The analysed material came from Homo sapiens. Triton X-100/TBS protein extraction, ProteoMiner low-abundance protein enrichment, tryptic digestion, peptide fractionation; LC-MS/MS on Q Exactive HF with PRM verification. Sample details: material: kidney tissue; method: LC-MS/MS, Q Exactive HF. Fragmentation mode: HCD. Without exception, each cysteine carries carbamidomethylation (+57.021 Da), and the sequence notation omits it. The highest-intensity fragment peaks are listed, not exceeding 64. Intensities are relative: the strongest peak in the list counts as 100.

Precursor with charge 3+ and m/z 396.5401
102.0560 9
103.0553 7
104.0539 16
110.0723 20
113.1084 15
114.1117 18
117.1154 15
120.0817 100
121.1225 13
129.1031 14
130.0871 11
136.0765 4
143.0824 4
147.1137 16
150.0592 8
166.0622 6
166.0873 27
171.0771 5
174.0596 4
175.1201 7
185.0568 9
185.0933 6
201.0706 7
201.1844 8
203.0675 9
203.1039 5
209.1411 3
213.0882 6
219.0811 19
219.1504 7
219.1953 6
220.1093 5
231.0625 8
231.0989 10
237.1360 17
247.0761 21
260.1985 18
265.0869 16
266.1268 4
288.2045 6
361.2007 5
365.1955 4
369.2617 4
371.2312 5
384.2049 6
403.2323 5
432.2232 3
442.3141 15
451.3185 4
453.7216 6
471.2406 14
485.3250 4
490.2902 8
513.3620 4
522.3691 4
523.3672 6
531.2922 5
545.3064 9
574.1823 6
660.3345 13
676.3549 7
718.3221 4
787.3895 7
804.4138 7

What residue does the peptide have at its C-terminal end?
K = lysine.

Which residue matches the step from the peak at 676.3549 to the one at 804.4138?
Gap: 128.0589 | Match: glutamine (Q) | Residue mass: 128.0586

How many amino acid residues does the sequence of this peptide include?
10 residues in total.

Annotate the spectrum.
y_1 +K	147.1137
y_2 +L	260.1985
y_4 +TE	490.2902
y_6 +GE	676.3549
y_7 +Q	804.4138
y_8++ +H	471.2406
b_3 +FVH	384.2049
y_1-H2O	129.1031
y_1-NH3	130.0871
y_3-H2O	371.2312
y_4-NH3++	237.1360
y_7-NH3	787.3895
a_2	219.1504
VHQ internal	365.1955
Imm-E	102.0560
Imm-H	110.0723
Imm-F	120.0817

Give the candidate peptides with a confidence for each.
FVHQGETELK - confident, 99%

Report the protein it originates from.
Glutamate-rich WD repeat-containing protein 1 (GRWD1, Q9BQ67), residues 409 to 418.

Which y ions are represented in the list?
y1, y2, y4, y6, y7 and y8.

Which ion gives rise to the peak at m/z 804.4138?
The m/z 804.4138 peak is y_7, meaning the last 7 residues (QGETELK), charge 1+.